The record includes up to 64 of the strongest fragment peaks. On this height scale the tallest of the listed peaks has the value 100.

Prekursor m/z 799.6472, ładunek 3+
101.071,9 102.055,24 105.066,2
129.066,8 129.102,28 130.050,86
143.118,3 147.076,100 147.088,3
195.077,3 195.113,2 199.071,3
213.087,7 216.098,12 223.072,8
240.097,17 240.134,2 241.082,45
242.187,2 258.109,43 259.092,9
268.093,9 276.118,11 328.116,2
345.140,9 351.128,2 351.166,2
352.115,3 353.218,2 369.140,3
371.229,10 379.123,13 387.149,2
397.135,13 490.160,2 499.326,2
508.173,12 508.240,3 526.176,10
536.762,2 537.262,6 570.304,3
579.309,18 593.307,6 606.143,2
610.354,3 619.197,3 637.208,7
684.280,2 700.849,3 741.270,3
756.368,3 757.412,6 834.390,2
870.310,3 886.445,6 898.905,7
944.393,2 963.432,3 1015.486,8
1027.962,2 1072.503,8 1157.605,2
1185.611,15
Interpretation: KLEKEEEEGISQES[Phospho]S[Phospho]EEEQ (confidence 0.50); KLEKEEEEGIS[Phospho]QES[Phospho]SEEEQ (confidence 0.25); KLEKEEEEGIS[Phospho]QESS[Phospho]EEEQ (confidence 0.20)
Positional isomers that this scan does not fully resolve.
From protein: High mobility group protein HMG-I/HMG-Y (HMGA1, P17096)
Protein's organism: Homo sapiens
Measured neutral mass: 2395.920 Da
Ion assignments, taking the likeliest candidate: 101.071 immonium Q; 102.055 immonium E; 129.066 y1-H2O; 130.050 y1-NH3; 147.076 y1; 216.098 internal SQ; 242.187 b2; 258.109 y2-H2O; 259.092 y2-NH3; 276.118 y2; 345.140 internal SQE; 353.218 b3-H2O; 371.229 b3; 387.149 y3-H2O; 499.326 b4; 536.762 b9(2+); 593.307 b10(2+); 610.354 b5-H2O; 700.849 b12(2+); 756.368 b13-H2O(2+); 757.412 b6; 886.445 b7; 1015.486 b8; 1072.503 b9; 1157.605 a10; 1185.611 b10

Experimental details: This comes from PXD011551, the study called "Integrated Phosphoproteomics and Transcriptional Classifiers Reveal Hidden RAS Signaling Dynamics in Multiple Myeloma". Taxon: Homo sapiens. The sample: health: multiple myeloma; strain: AMO-1; extract: phosphopeptide enrichment (Fe3+-IMAC). Digest: trypsin. Instrument = Q Exactive Plus; fragmentation = HCD.